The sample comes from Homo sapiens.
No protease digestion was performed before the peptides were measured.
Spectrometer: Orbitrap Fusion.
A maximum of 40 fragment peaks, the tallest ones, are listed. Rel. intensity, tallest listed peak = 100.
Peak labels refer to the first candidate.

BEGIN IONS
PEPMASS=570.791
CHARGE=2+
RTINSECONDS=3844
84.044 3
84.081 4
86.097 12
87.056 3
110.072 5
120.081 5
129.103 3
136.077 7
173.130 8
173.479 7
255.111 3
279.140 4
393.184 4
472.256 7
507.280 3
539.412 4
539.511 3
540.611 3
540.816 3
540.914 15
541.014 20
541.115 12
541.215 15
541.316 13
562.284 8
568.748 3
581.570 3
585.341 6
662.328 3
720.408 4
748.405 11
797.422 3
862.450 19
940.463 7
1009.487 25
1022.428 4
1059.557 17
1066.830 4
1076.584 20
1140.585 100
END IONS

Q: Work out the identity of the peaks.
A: 279.140: y2 +M[+15.9949]L, 393.184: y3 +N, 940.463: y7, 472.256: b4, 585.341: b5 +I, 748.405: b6 +Y, 862.450: b7 +N, 1009.487: b8 +M[+15.9949], 173.130: a2, 720.408: a6, 562.284: precursor-NH3++, 1140.585: precursor, 86.097: immonium L/I, 87.056: immonium N, 136.077: immonium Y

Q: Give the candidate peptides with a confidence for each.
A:
- SLDRIYNM[+15.9949]L (confidence 99%)

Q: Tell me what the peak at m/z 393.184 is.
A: m/z 393.184, ion y3, the last 3 residues (NML), charge 1+.

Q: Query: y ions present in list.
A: y2, y3 and y7.

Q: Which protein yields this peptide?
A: Anaphase-promoting complex subunit 2 (ANAPC2, Q9UJX6), residues 769 to 777.

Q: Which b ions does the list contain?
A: b4, b5, b6, b7 and b8.